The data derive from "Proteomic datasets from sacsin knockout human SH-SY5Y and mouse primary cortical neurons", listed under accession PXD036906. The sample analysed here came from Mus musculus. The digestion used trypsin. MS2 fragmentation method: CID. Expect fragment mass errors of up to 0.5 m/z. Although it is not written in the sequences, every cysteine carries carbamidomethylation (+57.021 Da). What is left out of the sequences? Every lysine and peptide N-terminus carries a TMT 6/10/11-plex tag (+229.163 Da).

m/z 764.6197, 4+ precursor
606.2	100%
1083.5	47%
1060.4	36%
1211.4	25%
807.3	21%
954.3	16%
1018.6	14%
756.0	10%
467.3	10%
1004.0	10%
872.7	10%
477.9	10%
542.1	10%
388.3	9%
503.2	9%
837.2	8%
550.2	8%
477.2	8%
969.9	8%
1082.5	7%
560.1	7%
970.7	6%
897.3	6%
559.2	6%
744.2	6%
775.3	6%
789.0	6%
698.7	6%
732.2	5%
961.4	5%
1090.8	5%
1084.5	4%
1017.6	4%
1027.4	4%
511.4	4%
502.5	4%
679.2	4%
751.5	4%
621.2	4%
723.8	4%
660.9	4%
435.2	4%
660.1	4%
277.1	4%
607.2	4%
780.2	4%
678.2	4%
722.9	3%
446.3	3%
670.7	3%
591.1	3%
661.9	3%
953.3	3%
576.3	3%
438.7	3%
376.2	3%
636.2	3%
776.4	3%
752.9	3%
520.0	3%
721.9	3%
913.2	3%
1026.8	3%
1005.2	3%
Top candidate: MSNWQGAIDSCLEALEMDPSNTK
Posterior probability: 0.90
Runners-up: n/a
Modified residues: only the fixed ones
Formula: C123[13C]8H209N31[15N]2O44S3
Calculated mass: 3054.4502 Da
Error: -0.2 ppm
Explained intensity: 15%
Bond coverage: 6 of 22
Protein match: Peptidyl-prolyl cis-trans isomerase D (Ppid, Q9CR16)
Species: Mus musculus
Precursor neutral mass: 3054.450 Da
Ion assignments:
y1 376.2
y2 477.2
y5^2 388.3
y12^2 789.0
b6^2 467.3
b17^2 1083.5